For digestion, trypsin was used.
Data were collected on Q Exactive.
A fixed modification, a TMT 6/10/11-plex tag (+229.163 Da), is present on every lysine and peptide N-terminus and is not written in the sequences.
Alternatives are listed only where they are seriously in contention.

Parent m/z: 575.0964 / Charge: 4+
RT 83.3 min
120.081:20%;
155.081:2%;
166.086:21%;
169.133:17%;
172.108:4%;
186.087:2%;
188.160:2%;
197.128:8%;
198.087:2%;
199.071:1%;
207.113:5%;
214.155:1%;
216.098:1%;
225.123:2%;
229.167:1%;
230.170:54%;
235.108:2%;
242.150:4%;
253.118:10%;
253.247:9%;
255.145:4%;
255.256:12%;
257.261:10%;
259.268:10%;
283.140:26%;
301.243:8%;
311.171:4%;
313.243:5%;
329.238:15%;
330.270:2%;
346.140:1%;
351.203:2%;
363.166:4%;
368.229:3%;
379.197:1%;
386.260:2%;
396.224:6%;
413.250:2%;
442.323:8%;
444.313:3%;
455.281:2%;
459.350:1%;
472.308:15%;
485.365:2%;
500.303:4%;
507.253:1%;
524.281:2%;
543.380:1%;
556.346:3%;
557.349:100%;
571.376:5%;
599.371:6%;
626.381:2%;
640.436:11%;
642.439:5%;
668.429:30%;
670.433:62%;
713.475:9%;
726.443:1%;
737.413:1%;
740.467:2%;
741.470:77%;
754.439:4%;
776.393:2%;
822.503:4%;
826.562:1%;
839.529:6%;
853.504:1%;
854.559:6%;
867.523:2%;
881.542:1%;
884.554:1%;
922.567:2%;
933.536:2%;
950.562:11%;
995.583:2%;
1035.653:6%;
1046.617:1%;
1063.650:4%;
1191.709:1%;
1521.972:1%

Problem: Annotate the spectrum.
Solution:
* 166.086 = y1
* 253.118 = y2
* 776.393 = y7
* 329.238 = b1
* 442.323 = b2
* 557.349 = b3
* 670.433 = b4
* 741.470 = b5
* 854.559 = b6
* 1521.972 = b10
* 235.108 = y2-H2O
* 363.166 = y3-H2O
* 301.243 = a1
* 642.439 = a4
* 713.475 = a5
* 826.562 = a6
* 155.081 = internal PG
* 169.133 = internal PV-CO
* 186.087 = internal GQ
* 197.128 = internal PV
* 198.087 = internal QS-H2O
* 214.155 = internal QL-CO
* 216.098 = internal QS
* 242.150 = internal QL
* 283.140 = internal PGQ
* 311.171 = internal PVN
* 396.224 = internal PGQL
* 444.313 = internal NK-CO
* 472.308 = internal NK
* 524.281 = internal PGQLQ
* 571.376 = internal VNK
* 626.381 = internal NKPG
* 668.429 = internal PVNK
* 822.503 = internal PVNKPG
* 120.081 = immonium F
* 230.170 = intact tag

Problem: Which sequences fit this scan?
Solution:
* VLDLAIPVNKPGQLQSF, 0.99

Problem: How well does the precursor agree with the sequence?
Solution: Using the theoretical m/z of 575.0963, one obtains an error of +0.2 ppm.

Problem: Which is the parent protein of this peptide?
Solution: Provicilin (P02854, Pisum sativum), residues 133 to 149; the same sequence is also encoded elsewhere (other genes: 6).

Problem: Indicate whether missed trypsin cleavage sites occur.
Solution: No missed cleavages.

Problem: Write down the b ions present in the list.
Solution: b1, b2, b3, b4, b5, b6 and b10.